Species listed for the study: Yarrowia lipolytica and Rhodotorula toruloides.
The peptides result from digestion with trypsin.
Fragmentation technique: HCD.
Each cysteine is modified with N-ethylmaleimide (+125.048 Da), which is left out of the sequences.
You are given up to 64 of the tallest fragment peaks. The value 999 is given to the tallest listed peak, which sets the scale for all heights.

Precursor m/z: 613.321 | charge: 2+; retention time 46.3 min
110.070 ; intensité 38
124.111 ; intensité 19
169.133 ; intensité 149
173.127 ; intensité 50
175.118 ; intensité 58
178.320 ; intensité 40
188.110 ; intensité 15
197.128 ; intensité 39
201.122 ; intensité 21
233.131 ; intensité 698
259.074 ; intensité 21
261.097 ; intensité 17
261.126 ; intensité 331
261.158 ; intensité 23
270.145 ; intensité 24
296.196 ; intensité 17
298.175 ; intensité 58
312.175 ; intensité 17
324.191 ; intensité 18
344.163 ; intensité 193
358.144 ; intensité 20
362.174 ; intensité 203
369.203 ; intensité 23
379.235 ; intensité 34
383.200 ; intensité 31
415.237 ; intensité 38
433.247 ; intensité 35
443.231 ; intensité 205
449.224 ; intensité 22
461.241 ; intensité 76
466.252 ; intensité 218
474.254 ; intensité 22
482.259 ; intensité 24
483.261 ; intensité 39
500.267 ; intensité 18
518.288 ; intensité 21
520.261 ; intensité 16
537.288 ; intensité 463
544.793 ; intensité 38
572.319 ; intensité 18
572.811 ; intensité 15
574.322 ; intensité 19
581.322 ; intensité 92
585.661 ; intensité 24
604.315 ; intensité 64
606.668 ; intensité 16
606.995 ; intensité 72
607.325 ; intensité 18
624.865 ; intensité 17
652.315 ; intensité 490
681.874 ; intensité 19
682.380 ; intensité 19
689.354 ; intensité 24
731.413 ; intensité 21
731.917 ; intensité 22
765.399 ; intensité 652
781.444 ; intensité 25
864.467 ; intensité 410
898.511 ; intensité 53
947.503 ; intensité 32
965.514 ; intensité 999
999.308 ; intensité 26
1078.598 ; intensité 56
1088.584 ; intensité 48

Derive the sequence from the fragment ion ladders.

With a charge of 2+, the precursor at m/z 613.321 amounts to 1224.627 Da as a neutral molecule.

y series | from C-terminus | start H2O + H+ (19.018):
y1 175.118: +156.100 = R
y2 312.175: +137.057 = H
y4 466.252: +154.077 = possibly G + P
y5 537.288: +71.036 = A
y6 652.315: +115.027 = D
y7 765.399: +113.084 = L/I
y8 864.467: +99.068 = V
y9 965.514: +101.047 = T
y10 1078.598: +113.084 = L/I
Last y ion to MH+: 147.04 = M(+15.99)

From a start of one proton (1.007), the b ions read from the N-terminal end:
b2 261.126: +260.119 = possibly L/I + M(+15.99), or P + Y
b3 362.174: +101.048 = T
b4 461.241: +99.067 = V
b5 574.322: +113.081 = L/I
b6 689.354: +115.032 = D

The steps fix M(+15.99)LTVLDA(154.077 Da)HR, where a mass stands for residues that they leave open. Mass does not tell L from I, so L stands for either.

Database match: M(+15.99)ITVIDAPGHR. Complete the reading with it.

154.077 = PG (calculated 154.074)
Peptide mass: 1224.628 Da (calculated).

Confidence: 99%
Matched peaks:
y9 965.514
a2 233.131
y7 765.399
y6 652.315
y5 537.288
y8 864.467
b2 261.126
y4 466.252
b4-H2O 443.231
b3 362.174
b3-H2O 344.163
precursor-CH4SO^2+ 581.322
b4 461.241
precursor-H2O^2+ 604.315
y1 175.118
b3-CH4SO 298.175
y10 1078.598
internal TV-CO 173.127
b2-CH4SO 197.128
y9^2+ 483.261
Imm-H 110.070
a4 433.247
y9-H2O 947.503
y7^2+ 383.200
b6 689.354
y9-H2O^2+ 474.254
y4-NH3 449.224
internal TV 201.122
b5 574.322
y2 312.175
y5-NH3 520.261